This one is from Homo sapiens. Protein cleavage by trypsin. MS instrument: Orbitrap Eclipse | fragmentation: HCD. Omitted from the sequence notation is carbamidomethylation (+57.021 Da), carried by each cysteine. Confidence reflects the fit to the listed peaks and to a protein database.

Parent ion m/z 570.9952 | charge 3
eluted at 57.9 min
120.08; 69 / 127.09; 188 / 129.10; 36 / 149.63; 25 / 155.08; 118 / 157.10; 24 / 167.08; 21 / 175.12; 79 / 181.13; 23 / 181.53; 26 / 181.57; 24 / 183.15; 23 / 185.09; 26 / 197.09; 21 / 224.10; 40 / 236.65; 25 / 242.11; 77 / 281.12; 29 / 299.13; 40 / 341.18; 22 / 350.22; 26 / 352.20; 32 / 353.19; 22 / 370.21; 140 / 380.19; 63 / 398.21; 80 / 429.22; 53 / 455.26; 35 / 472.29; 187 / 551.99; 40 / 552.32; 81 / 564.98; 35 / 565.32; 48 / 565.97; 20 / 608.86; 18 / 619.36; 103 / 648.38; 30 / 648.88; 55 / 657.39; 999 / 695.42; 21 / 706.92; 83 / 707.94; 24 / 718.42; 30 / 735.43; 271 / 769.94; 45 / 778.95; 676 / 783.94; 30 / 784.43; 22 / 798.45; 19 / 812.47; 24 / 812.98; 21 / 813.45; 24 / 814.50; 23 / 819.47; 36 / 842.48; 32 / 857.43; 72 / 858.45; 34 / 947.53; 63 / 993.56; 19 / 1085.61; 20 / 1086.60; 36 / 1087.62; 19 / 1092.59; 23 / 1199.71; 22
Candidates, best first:
1) GPSGVPLRGATVFPSLR | 99%
Elemental formula: C77H127N23O21
Theoretical neutral mass: 1709.9577 Da
Precursor error: +3.6 ppm
Intensity explained: 85%
Cleavages seen: 13 of 16
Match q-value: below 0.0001
Protein: Mucin-5AC (MUC5AC, P98088)
Protein's organism: Homo sapiens
Observed mass: 1709.964 Da
Matched peaks: 120.08 imm(F); 127.09 a2; 129.10 GV-CO internal; 155.08 b2; 157.10 GV internal; 167.08 PS-H2O internal; 175.12 y1; 185.09 PS internal; 224.10 b3-H2O; 236.65 y4(2+); 242.11 b3; 281.12 b4-H2O; 299.13 b4; 341.18 PSGV internal; 370.21 a5; 380.19 b5-H2O; 398.21 b5; 455.26 y4-NH3; 472.29 y4; 551.99 y16(3+); 552.32 y10(2+); 564.98 parent-H2O(3+); 565.32 parent-NH3(3+); 608.86 y11(2+); 619.36 y5; 648.38 y12-H2O(2+); 648.88 y12-NH3(2+); 657.39 y12(2+); 706.92 y13(2+); 718.42 y6; 735.43 y14(2+); 769.94 y15-H2O(2+); 778.95 y15(2+); 819.47 y7; 947.53 y9; 993.56 b11; 1085.61 y10-H2O; 1086.60 y10-NH3